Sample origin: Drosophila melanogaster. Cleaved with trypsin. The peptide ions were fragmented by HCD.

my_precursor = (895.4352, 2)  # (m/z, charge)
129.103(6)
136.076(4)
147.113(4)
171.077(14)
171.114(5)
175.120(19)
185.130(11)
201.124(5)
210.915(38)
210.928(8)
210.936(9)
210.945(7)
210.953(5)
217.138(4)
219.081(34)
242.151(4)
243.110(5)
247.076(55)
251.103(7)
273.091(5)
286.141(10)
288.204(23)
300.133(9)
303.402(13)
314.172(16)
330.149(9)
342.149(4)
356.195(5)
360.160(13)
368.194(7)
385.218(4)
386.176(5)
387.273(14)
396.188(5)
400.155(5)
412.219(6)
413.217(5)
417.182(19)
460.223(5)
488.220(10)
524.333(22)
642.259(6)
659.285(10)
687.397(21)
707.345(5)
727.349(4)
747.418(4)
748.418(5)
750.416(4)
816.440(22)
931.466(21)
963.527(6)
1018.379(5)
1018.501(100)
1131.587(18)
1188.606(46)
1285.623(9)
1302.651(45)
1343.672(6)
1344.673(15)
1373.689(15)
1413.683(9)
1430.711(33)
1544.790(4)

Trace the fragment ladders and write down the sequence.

The precursor's neutral mass is 1788.856 Da, given m/z 895.4352 and charge 2+.

y ions, from the C-terminus, starting at water plus a proton (19.018):
y1 175.120: +156.102 = R
y2 288.204: +113.084 = L/I
y3 387.273: +99.069 = V
y4 524.333: +137.060 = H
y5 687.397: +163.064 = Y
y6 816.440: +129.043 = E
y7 931.466: +115.026 = D
y8 1018.501: +87.035 = S
y9 1131.587: +113.086 = L/I
y10 1188.606: +57.019 = G
y11 1302.651: +114.045 = N
y12 1373.689: +71.038 = A
y13 1430.711: +57.022 = G
Spacing between the final y ion and MH+: 359.15 = a gap, left open

b ions: N-terminus first, starting mass one proton (1.007):
b2 247.076: +246.069 = possibly D + M
b3 360.160: +113.084 = L/I
b4 417.182: +57.022 = G
b5 488.220: +71.038 = A
b7 659.285: +171.065 = possibly G + N

These steps get as far as [gap 246.069]LGANGLSDEYHVLR, leaving the gaps open. Leu and Ile weigh the same, so both are written L.

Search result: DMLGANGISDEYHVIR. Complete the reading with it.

246.069: DM, 246.067 by calculation
Its calculated mass is 1788.846 Da, and the precursor gives 1788.856.

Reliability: almost certain, 99%
Assignments: imm(Y) = 136.076 | int(LG) = 171.114 | y1 = 175.120 | int(IS) = 201.124 | a2 = 219.081 | int(LGA) = 242.151 | int(GAN) = 243.110 | b2 = 247.076 | y2 = 288.204 | int(GANG) = 300.133 | b3-H2O = 342.149 | int(LGAN) = 356.195 | b3 = 360.160 | y3 = 387.273 | b4 = 417.182 | a5 = 460.223 | b5 = 488.220 | y4 = 524.333 | b7-NH3 = 642.259 | b7 = 659.285 | y5 = 687.397 | y13-NH3++ = 707.345 | y6 = 816.440 | y7 = 931.466 | y8 = 1018.501 | y9 = 1131.587 | y10 = 1188.606 | y11-NH3 = 1285.623 | y11 = 1302.651 | y12 = 1373.689 | y13-NH3 = 1413.683 | y13 = 1430.711